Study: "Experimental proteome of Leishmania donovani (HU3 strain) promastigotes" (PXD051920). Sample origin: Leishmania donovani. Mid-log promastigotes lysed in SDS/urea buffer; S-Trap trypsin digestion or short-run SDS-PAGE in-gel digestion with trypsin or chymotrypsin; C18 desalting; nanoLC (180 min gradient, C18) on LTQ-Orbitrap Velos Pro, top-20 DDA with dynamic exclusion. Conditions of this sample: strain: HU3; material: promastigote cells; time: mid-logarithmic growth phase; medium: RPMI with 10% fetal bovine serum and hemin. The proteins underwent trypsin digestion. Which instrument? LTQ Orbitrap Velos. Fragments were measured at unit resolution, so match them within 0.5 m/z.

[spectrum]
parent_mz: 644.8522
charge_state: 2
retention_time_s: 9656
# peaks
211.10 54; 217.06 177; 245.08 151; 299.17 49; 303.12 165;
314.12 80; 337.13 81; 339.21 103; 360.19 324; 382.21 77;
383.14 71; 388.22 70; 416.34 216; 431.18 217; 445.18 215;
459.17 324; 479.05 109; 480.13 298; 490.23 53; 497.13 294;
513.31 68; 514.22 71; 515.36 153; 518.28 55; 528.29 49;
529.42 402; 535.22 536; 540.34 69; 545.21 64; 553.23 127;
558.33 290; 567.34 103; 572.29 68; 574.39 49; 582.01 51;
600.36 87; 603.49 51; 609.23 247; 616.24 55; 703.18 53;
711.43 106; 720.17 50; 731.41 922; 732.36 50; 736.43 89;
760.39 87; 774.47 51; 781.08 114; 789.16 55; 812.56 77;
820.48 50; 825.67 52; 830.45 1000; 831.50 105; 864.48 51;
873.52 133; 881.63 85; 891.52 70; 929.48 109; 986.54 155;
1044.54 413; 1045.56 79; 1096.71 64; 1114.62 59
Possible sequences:
#1 MIDVVSDLLQR (99%)
Elemental formula: C55H97N15O18S
Calculated mass: 1287.6857 Da
Share of listed intensity explained: 57%
Backbone bonds with an ion: 8 of 10
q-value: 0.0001
Observed mass: 1287.690 Da
Stretches of unproven order: M1-I2, S6-D7
Interpreted peaks: 217.06 = a2 | 245.08 = b2 | 303.12 = y2 | 360.19 = b3 | 416.34 = y3 | 431.18 = a4 | 459.17 = b4 | 529.42 = y4 | 540.34 = b5-18 | 558.33 = b5 | 731.41 = y6 | 760.39 = b7 | 812.56 = y7-18 | 830.45 = y7 | 831.50 = y7 M+1 | 873.52 = b8 | 929.48 = y8 | 986.54 = b9 | 1044.54 = y9 | 1045.56 = y9 M+1 | 1096.71 = b10-18 | 1114.62 = b10